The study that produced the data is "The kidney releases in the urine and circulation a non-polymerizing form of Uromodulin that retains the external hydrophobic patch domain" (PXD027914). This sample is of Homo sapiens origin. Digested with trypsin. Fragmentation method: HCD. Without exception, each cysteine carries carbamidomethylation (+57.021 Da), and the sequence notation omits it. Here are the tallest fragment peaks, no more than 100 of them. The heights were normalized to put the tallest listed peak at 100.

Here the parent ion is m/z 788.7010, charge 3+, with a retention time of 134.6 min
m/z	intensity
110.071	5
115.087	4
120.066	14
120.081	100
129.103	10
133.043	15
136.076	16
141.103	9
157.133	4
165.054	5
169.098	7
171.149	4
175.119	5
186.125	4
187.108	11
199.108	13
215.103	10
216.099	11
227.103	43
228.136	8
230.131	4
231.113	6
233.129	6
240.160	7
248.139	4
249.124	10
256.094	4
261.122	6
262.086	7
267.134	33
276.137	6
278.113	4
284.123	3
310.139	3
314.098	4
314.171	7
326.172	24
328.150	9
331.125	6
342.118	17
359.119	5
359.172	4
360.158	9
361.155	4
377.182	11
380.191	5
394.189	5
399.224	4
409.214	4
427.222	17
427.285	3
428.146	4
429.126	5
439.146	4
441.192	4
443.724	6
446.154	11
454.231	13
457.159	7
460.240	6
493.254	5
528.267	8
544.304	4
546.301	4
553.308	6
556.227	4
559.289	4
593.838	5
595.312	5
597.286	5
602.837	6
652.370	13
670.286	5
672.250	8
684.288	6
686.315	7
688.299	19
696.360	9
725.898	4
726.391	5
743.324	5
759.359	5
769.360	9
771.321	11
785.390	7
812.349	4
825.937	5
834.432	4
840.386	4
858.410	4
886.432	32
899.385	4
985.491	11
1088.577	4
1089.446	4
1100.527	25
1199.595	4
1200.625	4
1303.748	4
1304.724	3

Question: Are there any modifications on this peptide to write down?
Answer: No, nothing to report.

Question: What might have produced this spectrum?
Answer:
  TPEVTCVVVDVSQDDPEVQFT [near certain, 99%]

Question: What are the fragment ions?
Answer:
  120.066 y1
  120.081 imm F
  133.043 imm C(cam)
  199.108 b2
  249.124 y2-H2O
  267.134 y2
  310.139 b3-H2O
  314.171 int VVD
  326.172 int PEV
  328.150 b3
  331.125 int SQD
  359.119 int QDD
  361.155 int VTC
  377.182 y3-H2O
  399.224 a4
  409.214 b4-H2O
  427.222 b4
  446.154 int SQDD
  454.231 int PEVQ
  457.159 int DDPE
  528.267 b5
  670.286 b6-H2O
  686.315 int PEVTCV
  688.299 b6
  769.360 b7-H2O
  886.432 b8
  985.491 b9
  1100.527 b10
  1199.595 b11

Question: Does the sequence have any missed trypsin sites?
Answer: None were missed.

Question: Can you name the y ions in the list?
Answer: y1 and y2.